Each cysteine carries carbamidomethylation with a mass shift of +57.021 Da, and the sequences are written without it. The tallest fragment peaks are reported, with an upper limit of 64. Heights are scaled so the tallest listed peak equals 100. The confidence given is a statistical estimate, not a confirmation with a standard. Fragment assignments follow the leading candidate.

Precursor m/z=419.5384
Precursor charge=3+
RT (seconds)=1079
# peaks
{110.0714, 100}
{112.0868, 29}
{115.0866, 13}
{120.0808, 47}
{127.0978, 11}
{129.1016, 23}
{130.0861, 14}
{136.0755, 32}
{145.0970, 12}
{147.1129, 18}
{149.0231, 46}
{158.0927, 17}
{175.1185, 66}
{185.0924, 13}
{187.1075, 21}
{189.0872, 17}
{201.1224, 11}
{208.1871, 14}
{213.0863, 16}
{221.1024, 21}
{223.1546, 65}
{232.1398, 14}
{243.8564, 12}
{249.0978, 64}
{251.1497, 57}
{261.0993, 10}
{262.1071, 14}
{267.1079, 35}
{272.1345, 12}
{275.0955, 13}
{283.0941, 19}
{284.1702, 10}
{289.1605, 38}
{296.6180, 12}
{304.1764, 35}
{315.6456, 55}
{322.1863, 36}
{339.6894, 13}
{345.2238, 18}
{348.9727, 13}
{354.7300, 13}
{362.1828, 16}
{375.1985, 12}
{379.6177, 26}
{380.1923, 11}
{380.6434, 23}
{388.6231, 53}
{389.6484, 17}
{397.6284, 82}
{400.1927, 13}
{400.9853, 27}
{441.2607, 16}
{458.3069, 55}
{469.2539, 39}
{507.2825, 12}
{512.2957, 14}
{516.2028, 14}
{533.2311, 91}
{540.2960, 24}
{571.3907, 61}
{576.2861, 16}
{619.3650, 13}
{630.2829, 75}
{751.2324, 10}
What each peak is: 110.0714 (Imm-H); 112.0868 (Imm-R-NH3); 120.0808 (Imm-F); 158.0927 (y1-NH3); 175.1185 (y1); 185.0924 (int. SP); 213.0863 (int. PD); 223.1546 (a2); 251.1497 (b2); 272.1345 (y2-NH3); 289.1605 (y2); 304.1764 (b3-H2O); 315.6456 (y5++); 322.1863 (b3); 400.1927 (y3-H2O); 441.2607 (a4); 469.2539 (b4); 512.2957 (a5); 516.2028 (y4-NH3); 533.2311 (y4); 540.2960 (b5); 630.2829 (y5)
Candidate sequences:
* HIAFASPDENR	99%
Modifications: none; Molecular formula: C54H81N17O18; Monoisotopic mass: 1255.5945 Da; Precursor error: -0.9 ppm; Intensity explained: 48%; Measured neutral mass: 1255.593 Da

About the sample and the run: Digest: trypsin. The instrument in this experiment was Q Exactive; ions were fragmented by HCD.